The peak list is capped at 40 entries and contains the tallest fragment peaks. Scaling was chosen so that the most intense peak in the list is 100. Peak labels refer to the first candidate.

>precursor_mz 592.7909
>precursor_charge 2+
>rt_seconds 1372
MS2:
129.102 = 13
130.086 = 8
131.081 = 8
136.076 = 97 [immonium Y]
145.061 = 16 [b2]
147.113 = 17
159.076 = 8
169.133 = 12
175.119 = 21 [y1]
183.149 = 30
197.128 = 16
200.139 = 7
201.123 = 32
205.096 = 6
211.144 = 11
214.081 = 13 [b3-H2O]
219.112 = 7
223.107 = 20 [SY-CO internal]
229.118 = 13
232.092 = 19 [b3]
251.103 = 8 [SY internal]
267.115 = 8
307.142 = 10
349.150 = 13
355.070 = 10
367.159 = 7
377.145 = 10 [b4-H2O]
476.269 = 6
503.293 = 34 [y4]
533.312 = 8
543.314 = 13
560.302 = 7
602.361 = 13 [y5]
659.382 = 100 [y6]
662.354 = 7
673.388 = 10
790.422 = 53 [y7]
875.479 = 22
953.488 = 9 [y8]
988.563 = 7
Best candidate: SGSYMGVSQLR
Confidence in the match: firm, 99%
Formula: C49H81N15O17S
Error: +1.4 ppm
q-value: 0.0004
Measured neutral mass: 1183.567 Da
Termini: one end was not made by the enzyme
Order taken from the database: S1-G2, S8-L10

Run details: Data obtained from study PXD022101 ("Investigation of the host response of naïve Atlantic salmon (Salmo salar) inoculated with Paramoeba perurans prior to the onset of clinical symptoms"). Sample origin: Salmo salar. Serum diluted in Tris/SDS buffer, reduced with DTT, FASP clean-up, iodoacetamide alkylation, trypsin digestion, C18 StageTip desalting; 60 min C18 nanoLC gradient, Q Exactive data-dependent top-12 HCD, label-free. Sample details: material: blood serum. The peptides come from proteins digested with trypsin. Data were collected with HCD fragmentation on Q Exactive.